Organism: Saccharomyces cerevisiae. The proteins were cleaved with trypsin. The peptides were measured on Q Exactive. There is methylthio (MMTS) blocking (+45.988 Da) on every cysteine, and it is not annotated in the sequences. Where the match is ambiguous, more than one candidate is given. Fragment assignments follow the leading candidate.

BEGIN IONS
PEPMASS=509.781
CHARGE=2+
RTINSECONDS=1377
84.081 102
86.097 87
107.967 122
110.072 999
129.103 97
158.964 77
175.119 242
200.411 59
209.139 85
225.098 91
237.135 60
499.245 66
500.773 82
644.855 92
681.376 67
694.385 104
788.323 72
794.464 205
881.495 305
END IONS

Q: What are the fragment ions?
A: 86.097 [immonium L/I], 110.072 [immonium H], 175.119 [y1], 225.098 [b2], 500.773 [precursor-H2O++], 681.376 [y5], 794.464 [y6], 881.495 [y7]

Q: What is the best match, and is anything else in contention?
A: {"HSLQHQIR": 0.99}

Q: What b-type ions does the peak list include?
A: b2.

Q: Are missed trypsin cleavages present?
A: Zero missed sites.